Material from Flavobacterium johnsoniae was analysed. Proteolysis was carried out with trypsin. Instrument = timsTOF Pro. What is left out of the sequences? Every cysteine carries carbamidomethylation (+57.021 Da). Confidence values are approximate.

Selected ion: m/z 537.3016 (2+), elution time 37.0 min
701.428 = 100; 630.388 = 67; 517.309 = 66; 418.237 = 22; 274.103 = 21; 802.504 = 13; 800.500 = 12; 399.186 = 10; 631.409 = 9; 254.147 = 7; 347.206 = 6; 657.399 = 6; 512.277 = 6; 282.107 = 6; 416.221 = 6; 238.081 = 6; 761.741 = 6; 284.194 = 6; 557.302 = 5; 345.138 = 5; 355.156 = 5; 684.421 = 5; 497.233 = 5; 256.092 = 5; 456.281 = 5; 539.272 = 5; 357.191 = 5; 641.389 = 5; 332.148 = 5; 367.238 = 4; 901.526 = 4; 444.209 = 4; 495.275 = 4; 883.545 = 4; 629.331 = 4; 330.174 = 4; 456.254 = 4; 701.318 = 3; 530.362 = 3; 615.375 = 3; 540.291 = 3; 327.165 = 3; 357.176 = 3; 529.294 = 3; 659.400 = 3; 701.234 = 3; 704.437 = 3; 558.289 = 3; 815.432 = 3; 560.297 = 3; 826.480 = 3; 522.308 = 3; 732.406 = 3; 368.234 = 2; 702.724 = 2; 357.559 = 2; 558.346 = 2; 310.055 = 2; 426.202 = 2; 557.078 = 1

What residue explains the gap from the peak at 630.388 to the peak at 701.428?
They sit 71.040 apart, and that matches alanine (A) (residue mass 71.037).

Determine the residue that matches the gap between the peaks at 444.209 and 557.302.
Spacing 113.093 -> leucine or isoleucine (L/I), residue mass 113.084.

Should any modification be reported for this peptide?
No, nothing to report.

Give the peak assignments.
347.206: y3; 418.237: y4; 517.309: y5; 630.388: y6; 701.428: y7; 800.500: y8; 274.103: b3; 444.209: b5; 557.302: b6; 330.174: y3-17; 883.545: y9-18; 256.092: b3-18; 355.156: b4-18; 426.202: b5-18; 539.272: b6-18; 529.294: a6

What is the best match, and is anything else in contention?
GDTVALVATAR
Conf.: 99%

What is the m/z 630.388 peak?
m/z 630.388: y6, the last 6 residues (LVATAR), charge 1+.

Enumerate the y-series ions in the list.
y3, y4, y5, y6, y7 and y8.

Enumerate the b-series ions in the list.
b3, b5 and b6.